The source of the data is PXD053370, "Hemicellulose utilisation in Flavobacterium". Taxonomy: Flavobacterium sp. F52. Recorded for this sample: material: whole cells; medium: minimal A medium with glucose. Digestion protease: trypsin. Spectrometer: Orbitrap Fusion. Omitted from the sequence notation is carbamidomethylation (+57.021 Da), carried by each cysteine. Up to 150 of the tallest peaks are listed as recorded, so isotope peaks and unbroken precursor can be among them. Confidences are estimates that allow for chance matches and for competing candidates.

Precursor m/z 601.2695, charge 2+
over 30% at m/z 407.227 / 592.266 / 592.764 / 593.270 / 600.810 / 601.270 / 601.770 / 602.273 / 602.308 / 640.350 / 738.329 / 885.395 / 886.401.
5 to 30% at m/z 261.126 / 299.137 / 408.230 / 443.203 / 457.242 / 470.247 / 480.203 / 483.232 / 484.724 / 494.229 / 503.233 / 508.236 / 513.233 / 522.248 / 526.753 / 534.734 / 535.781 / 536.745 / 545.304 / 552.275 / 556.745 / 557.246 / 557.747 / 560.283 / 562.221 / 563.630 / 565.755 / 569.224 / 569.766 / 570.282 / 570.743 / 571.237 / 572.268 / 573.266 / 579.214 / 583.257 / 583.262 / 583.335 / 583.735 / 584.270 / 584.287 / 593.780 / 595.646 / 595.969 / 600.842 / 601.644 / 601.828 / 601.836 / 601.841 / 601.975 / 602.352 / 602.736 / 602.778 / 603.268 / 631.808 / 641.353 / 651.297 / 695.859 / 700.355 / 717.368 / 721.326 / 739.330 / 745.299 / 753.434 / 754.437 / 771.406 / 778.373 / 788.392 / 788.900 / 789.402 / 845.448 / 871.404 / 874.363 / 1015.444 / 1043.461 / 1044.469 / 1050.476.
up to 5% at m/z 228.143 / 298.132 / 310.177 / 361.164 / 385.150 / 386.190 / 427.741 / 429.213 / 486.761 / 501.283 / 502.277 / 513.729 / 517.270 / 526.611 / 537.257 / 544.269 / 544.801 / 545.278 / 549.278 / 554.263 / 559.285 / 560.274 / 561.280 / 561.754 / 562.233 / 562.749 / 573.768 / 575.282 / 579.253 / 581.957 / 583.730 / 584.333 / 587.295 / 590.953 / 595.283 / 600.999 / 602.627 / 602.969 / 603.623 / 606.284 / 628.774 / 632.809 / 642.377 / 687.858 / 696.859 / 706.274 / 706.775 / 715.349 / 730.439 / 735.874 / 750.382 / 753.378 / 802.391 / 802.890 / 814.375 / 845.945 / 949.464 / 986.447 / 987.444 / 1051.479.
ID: ASGTFSEDPYK
P(correct): 99%
Could also be: none in contention
PTMs: none
Formula: C53H76N12O20
Monoisotopic mass: 1200.5299 Da
Error: -4.5 ppm
Intensity explained: 41%
Backbone bonds with an ion: 9 of 10
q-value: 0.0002
Residues whose order the peaks leave open: Y10-K11
Assigned peaks: 310.177 [y2], 407.227 [y3], 522.248 [y4], 651.297 [y5], 738.329 [y6], 885.395 [y7], 443.203 [y7++], 986.447 [y8], 1043.461 [y9], 565.755 [y10++], 484.724 [y8-H2O++], 513.233 [y9-H2O++], 556.745 [y10-H2O++], 299.137 [b4-H2O], 874.363 [b9-H2O], 592.266 [p-H2O++], 601.270 [p++], 408.230 [y3 iso1], 557.246 [y10-H2O++ iso1], 557.747 [y10-H2O++ iso2], 592.764 [p-H2O++ iso1], 593.270 [p-H2O++ iso2], 601.770 [p++ iso1], 739.330 [y6 iso1], 886.401 [y7 iso1], 987.444 [y8 iso1], 1044.469 [y9 iso1]